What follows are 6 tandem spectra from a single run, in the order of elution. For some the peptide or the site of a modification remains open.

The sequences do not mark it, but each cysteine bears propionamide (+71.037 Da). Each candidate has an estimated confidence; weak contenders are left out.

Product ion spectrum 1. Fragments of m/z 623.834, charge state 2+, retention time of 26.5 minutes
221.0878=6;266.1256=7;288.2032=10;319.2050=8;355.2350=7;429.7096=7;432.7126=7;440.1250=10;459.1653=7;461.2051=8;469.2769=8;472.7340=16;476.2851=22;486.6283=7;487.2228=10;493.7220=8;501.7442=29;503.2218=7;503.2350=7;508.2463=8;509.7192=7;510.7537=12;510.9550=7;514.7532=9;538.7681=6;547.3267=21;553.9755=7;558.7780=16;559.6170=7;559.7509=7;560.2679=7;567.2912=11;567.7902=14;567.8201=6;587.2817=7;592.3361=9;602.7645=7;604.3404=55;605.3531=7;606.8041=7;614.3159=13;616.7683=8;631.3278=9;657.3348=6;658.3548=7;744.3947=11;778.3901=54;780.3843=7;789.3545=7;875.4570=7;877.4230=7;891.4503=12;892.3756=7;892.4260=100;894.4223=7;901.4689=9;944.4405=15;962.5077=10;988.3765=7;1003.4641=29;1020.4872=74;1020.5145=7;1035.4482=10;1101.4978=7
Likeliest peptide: LIQNCGASTIR
Probability correct: 0.99
Ion assignments: y2 (288.2032), y4 (476.2851), y5 (547.3267), y6 (604.3404), y7 (778.3901), y8 (892.4260), y9 (1020.4872), y9(2+) (510.7537), y10(2+) (567.2912), b3 (355.2350), b4 (469.2769), y9-17 (1003.4641), y9-18(2+) (501.7442), y10-17(2+) (558.7780), y10(2+) isotope (567.7902)

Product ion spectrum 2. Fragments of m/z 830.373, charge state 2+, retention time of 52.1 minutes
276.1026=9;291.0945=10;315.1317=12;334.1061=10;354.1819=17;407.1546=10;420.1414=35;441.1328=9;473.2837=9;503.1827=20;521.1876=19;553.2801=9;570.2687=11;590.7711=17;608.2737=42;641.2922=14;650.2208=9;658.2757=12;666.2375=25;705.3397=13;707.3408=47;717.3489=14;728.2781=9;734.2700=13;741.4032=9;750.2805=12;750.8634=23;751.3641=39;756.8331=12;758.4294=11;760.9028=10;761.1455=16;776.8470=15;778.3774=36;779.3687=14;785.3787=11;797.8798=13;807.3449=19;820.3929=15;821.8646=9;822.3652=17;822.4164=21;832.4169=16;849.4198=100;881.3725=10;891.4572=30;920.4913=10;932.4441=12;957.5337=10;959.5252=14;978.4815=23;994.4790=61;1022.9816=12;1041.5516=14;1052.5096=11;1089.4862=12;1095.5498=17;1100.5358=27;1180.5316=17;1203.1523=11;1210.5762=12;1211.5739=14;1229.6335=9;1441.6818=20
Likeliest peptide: AM(+15.99)TEDGFLAVCSEAK with an M+1 precursor
Probability correct: 0.90
Ion assignments: y5 (608.2737), y6 (707.3408), y7 (778.3774), y8 (891.4572), y10 (1095.5498), y11 (1210.5762), b8 (881.3725), b7-18 (750.2805), precursor-64(2+) (797.8798), y11 isotope (1211.5739)

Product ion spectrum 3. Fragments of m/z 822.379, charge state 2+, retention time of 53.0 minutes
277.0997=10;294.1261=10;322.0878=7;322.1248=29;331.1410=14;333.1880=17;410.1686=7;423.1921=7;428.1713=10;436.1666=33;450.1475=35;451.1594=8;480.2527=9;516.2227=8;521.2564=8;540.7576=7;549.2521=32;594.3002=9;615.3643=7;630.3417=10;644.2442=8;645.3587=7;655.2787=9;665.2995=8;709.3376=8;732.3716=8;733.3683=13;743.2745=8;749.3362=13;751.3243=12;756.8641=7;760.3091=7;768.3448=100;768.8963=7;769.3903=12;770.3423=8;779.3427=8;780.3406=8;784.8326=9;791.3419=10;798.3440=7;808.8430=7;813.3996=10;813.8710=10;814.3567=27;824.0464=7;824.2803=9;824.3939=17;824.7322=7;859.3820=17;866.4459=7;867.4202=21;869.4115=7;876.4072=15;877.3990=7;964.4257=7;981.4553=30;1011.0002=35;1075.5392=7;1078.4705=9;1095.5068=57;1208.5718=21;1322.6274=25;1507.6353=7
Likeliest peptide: FCNINNVCNFASR
Probability correct: 0.99
Ion assignments: y3 (333.1880), y4 (480.2527), y5 (594.3002), y6 (768.3448), y7 (867.4202), y8 (981.4553), y9 (1095.5068), y10 (1208.5718), y11 (1322.6274), b2 (322.1248), b3 (436.1666), b4 (549.2521), b7 (876.4072), y6-17 (751.3243), y8-17 (964.4257), y9-17 (1078.4705), b6-17 (760.3091), b7-17 (859.3820), a2 (294.1261), a4 (521.2564), precursor-17(2+) (813.8710), internal-CNIN (516.2227)

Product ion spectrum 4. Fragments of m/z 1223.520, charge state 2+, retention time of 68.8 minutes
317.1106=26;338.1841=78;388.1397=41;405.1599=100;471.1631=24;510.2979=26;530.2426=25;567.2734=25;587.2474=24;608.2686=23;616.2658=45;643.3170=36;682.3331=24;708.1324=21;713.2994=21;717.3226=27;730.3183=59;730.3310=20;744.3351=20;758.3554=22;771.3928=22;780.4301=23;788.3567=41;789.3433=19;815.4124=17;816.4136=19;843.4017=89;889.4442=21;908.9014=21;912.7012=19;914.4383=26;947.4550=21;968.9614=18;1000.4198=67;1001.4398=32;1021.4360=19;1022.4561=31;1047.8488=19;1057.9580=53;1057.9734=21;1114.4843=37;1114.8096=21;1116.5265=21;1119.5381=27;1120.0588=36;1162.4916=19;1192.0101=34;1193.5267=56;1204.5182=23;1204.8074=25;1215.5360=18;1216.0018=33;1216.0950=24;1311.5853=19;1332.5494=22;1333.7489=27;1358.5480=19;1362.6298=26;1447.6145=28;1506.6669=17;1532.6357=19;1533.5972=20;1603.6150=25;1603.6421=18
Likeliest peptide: WM(+15.99)APEVIACDENPDATYDYR
Probability correct: 0.85
Alternatives: W(+15.99)MAPEVIACDENPDATYDYR - 0.10
Ion assignments, assuming the first: y2 (338.1841), y4 (616.2658), y5 (717.3226), y6 (788.3567), y8 (1000.4198), y9 (1114.4843), y11 (1358.5480), y13 (1603.6421), y17(2+) (1021.4360), b3 (405.1599), b6 (730.3183), b7 (843.4017), b8 (914.4383), b11 (1332.5494), a7 (815.4124)

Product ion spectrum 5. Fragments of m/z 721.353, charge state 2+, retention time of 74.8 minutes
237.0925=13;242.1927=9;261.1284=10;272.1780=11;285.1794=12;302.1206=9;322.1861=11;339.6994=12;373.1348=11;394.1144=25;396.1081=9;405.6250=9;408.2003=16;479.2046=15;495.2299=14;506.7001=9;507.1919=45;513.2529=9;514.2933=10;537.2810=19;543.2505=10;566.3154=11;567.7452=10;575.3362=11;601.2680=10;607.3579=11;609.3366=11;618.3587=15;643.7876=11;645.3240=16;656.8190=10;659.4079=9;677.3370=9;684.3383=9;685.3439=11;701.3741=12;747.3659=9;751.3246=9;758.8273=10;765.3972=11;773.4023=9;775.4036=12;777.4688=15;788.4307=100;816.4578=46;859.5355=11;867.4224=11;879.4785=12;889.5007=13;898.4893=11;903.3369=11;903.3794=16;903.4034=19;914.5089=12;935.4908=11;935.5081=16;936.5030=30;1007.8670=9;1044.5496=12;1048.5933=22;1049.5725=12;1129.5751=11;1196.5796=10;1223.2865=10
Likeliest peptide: MDM(+15.99)LFPGCISLK
Probability correct: 0.30
Alternatives: M(+15.99)DMLFPGCISLK - 0.25
Ion assignments, assuming the first: y7 (788.4307), y8 (935.5081), y9 (1048.5933), b3 (394.1144), b4 (507.1919), b6 (751.3246), a4 (479.2046), internal-M(+15.99)LF (408.2003)

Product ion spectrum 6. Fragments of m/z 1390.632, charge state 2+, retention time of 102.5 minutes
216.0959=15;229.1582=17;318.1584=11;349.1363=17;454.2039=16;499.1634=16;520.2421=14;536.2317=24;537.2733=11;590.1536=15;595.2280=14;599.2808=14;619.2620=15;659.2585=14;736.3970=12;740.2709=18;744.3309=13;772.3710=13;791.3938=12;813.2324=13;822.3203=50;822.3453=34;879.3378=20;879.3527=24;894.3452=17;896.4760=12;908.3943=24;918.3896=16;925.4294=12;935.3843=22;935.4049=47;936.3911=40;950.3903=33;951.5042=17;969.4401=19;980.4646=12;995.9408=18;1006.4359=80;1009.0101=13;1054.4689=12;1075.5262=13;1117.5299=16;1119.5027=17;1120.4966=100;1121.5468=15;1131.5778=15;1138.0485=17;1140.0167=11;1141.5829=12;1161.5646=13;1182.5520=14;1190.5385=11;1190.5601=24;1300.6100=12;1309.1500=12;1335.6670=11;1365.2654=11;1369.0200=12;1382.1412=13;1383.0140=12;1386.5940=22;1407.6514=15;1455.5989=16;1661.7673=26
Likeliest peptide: FDTEEEAIAIANAADVGLAGYFYSQD
Probability correct: 0.90
Ion assignments: y3 (349.1363), y5 (659.2585), y7 (879.3527), y8 (950.3903), y10 (1120.4966), y16 (1661.7673), b7 (822.3203), b8 (935.4049), b9 (1006.4359), b11 (1190.5601), precursor-17(2+) (1382.1412)

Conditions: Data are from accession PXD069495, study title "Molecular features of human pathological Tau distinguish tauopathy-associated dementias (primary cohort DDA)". The sample was prepared from Homo sapiens. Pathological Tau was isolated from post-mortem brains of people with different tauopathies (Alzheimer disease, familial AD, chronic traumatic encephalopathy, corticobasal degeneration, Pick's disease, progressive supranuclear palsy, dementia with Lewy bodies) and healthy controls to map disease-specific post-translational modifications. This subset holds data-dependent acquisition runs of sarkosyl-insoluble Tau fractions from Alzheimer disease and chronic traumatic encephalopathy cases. Digested with trypsin. What were the spectra measured on? timsTOF Pro.